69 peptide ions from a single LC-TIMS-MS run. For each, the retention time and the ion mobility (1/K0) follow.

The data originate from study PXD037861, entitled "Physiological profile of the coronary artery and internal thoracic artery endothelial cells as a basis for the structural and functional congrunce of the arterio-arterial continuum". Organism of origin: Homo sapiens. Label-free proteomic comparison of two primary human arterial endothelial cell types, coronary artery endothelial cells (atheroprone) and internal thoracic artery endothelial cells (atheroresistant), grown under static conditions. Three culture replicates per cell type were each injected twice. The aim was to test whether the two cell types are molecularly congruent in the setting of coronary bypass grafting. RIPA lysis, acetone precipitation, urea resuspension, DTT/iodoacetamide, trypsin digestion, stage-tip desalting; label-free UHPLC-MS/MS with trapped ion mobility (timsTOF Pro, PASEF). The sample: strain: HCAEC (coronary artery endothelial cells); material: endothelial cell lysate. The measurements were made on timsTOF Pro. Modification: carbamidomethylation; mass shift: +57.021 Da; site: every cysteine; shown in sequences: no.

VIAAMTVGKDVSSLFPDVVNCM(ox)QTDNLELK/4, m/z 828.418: 40.0 min, 1/K0 1.128
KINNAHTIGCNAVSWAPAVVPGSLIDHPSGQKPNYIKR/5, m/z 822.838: 25.5 min, 1/K0 1.042
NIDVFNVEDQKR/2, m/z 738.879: 20.2 min, 1/K0 1.028
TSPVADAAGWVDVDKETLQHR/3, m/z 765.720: 26.0 min, 1/K0 1.021
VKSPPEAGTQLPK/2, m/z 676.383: 10.8 min, 1/K0 0.982
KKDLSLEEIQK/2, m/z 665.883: 12.0 min, 1/K0 0.966
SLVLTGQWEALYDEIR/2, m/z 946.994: 40.9 min, 1/K0 1.155
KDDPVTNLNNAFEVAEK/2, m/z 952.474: 25.2 min, 1/K0 1.153
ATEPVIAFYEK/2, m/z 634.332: 24.7 min, 1/K0 0.953
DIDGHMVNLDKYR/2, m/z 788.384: 18.9 min, 1/K0 1.092
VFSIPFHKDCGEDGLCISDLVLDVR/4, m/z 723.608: 38.8 min, 1/K0 0.949
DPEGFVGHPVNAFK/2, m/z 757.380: 21.0 min, 1/K0 1.054
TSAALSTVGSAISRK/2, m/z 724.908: 16.9 min, 1/K0 1.090
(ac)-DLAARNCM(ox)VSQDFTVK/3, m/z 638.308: 19.7 min, 1/K0 0.905
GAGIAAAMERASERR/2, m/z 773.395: 14.3 min, 1/K0 1.070
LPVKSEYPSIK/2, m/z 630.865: 15.0 min, 1/K0 1.004
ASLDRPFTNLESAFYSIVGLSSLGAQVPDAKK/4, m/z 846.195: 46.6 min, 1/K0 1.079
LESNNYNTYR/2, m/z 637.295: 10.6 min, 1/K0 0.941
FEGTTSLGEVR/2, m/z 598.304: 16.4 min, 1/K0 0.956
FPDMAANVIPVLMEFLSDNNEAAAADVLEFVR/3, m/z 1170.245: 47.8 min, 1/K0 1.187
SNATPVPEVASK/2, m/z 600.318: 13.3 min, 1/K0 0.935
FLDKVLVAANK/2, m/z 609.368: 31.4 min, 1/K0 0.951
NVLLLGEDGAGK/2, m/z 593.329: 21.4 min, 1/K0 0.923
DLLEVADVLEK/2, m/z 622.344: 35.6 min, 1/K0 0.938
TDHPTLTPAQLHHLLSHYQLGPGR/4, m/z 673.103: 27.9 min, 1/K0 0.950
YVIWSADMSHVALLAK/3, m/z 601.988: 33.7 min, 1/K0 0.908
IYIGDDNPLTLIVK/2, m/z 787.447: 38.7 min, 1/K0 1.082
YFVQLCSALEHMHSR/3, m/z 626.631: 27.2 min, 1/K0 0.913
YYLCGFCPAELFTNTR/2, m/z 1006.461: 39.3 min, 1/K0 1.185
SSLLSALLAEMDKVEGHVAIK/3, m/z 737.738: 45.3 min, 1/K0 0.994
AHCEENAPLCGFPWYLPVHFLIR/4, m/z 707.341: 44.8 min, 1/K0 0.961
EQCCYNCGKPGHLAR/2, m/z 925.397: 8.1 min, 1/K0 1.100
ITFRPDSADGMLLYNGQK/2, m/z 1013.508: 26.9 min, 1/K0 1.211
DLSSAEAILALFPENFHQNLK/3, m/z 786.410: 44.9 min, 1/K0 1.046
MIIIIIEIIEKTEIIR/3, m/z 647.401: 47.1 min, 1/K0 0.910
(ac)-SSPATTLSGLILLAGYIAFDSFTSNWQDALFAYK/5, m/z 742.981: 29.0 min, 1/K0 0.971
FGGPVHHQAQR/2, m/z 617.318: 6.3 min, 1/K0 0.931
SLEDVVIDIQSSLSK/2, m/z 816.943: 42.4 min, 1/K0 1.084
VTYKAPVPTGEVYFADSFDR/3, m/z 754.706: 29.8 min, 1/K0 0.953
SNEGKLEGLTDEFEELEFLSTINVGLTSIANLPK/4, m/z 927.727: 47.1 min, 1/K0 1.135
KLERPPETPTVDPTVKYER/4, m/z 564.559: 15.5 min, 1/K0 0.913
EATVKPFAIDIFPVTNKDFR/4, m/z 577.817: 34.0 min, 1/K0 0.935
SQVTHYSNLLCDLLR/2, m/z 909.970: 34.6 min, 1/K0 1.140
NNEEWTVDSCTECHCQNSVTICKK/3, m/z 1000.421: 16.2 min, 1/K0 1.105
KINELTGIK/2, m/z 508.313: 12.0 min, 1/K0 0.860
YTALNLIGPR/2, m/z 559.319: 25.4 min, 1/K0 0.890
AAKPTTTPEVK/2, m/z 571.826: 7.2 min, 1/K0 0.914
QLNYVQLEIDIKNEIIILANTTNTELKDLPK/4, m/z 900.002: 47.0 min, 1/K0 1.146
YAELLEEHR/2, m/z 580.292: 14.2 min, 1/K0 0.931
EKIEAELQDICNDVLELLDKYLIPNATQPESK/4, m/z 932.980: 47.3 min, 1/K0 0.964
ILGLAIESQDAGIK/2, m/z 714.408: 27.9 min, 1/K0 1.027
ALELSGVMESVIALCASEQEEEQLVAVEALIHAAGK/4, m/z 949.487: 47.1 min, 1/K0 1.172
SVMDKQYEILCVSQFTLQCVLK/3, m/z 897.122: 42.4 min, 1/K0 1.119
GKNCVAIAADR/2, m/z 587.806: 8.6 min, 1/K0 0.912
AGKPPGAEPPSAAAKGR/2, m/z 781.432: 8.7 min, 1/K0 1.047
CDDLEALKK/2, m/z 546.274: 11.2 min, 1/K0 0.896
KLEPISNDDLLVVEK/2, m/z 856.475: 25.1 min, 1/K0 1.134
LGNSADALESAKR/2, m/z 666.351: 10.5 min, 1/K0 1.024
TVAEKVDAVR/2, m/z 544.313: 9.0 min, 1/K0 0.904
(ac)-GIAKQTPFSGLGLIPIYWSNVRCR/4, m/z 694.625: 38.8 min, 1/K0 0.966
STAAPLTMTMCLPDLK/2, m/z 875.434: 34.3 min, 1/K0 1.125
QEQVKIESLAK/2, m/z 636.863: 13.7 min, 1/K0 1.015
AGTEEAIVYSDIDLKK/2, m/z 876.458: 22.6 min, 1/K0 1.150
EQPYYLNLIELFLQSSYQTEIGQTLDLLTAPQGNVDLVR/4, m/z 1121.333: 47.7 min, 1/K0 1.189
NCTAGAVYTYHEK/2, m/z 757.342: 10.7 min, 1/K0 1.074
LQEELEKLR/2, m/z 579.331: 14.8 min, 1/K0 0.953
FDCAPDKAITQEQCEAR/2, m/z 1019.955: 14.7 min, 1/K0 1.162
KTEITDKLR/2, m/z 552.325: 8.6 min, 1/K0 0.909
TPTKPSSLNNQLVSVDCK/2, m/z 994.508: 16.8 min, 1/K0 1.186